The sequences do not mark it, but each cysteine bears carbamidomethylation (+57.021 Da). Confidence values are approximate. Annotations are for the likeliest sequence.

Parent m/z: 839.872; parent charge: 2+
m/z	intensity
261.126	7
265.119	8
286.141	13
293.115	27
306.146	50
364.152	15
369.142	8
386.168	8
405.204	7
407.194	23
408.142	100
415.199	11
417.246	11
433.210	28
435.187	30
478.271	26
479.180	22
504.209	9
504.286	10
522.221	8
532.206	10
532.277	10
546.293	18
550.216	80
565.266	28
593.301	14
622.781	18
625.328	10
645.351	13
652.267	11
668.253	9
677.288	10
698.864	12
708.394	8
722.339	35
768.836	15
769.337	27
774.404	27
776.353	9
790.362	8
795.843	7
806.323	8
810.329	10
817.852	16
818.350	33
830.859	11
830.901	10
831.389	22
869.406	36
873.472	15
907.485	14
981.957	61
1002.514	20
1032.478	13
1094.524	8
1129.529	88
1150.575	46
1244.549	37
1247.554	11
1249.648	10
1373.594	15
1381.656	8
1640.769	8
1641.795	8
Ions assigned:
y4: 478.271
y5: 593.301
y6: 722.339
y7: 869.406
y8: 1032.478
y9: 1129.529
y9^2: 565.266
y10: 1244.549
y10^2: 622.781
y11: 1373.594
y12^2: 768.836
b3: 306.146
b4: 435.187
b5: 550.216
b7: 810.329
y2-NH3: 261.126
y13-NH3^2: 795.843
b5-H2O: 532.206
a4: 407.194
a5: 522.221
parent-H2O^2: 830.859
int. YE-CO: 265.119
int. YE: 293.115
int. AYE: 364.152
int. YED: 408.142
int. AYED: 479.180
int. PYFED: 652.267
y12^2+i: 769.337
Assignment: AAYEDPYFEDSLMK 99%
Calculated monoisotopic mass: 1677.7232 Da | Protein match: Extracellular solute-binding protein family 1 (Cthe_1020, A3DE73) | Species: Acetivibrio thermocellus | Residues whose order the peaks leave open: S11-K14

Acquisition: Organism of origin: Acetivibrio thermocellus DSM 2360. Sample conditions: strain: DSM 2360; material: secretome; medium: MTC medium with cellobiose. Peptides were produced with trypsin as the protease. Source instrument: timsTOF HT.